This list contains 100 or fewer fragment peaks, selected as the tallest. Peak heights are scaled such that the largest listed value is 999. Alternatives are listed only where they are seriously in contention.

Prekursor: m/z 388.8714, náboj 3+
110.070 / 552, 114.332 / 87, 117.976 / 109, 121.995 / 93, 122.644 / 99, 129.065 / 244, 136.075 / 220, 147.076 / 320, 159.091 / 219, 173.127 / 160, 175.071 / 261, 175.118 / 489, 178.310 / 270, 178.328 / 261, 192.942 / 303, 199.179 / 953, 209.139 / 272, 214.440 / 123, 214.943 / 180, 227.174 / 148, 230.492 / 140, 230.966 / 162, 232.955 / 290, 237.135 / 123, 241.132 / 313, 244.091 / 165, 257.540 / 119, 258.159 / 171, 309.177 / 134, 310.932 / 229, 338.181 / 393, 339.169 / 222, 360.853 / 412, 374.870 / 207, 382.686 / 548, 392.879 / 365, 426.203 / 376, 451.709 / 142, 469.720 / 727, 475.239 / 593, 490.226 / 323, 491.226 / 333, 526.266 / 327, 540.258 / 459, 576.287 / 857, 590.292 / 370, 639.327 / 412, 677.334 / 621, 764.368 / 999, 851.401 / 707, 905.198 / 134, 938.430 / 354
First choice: ILSSSTTHYR
Confidence in the match: 0.99
Chemical formula: C50H81N15O17
Calculated monoisotopic mass: 1163.5935 Da
Share of listed intensity explained: 57%
Bond coverage: 9 of 9
Measured neutral mass: 1163.592 Da
Peptide ends: one end was not made by the enzyme
Order taken from the database: none
Peak identities: 110.070 is immonium H, 136.075 is immonium Y, 147.076 is internal-SS-CO, 175.071 is internal-SS, 175.118 is y(1), 199.179 is a(2), 227.174 is b(2), 338.181 is y(2), 339.169 is y(5)++, 382.686 is y(6)++, 426.203 is y(7)++, 469.720 is y(8)++, 475.239 is y(3), 526.266 is y(9)++, 576.287 is y(4), 677.334 is y(5), 764.368 is y(6), 851.401 is y(7), 938.430 is y(8)

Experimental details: Species listed for the study: Yarrowia lipolytica and Rhodotorula toruloides. Experimental condition: strain: IFO0880; material: cells; method: label-free data-dependent acquisition, Orbitrap Fusion Lumos. Peptides were generated by digestion with trypsin. Acquired with HCD fragmentation.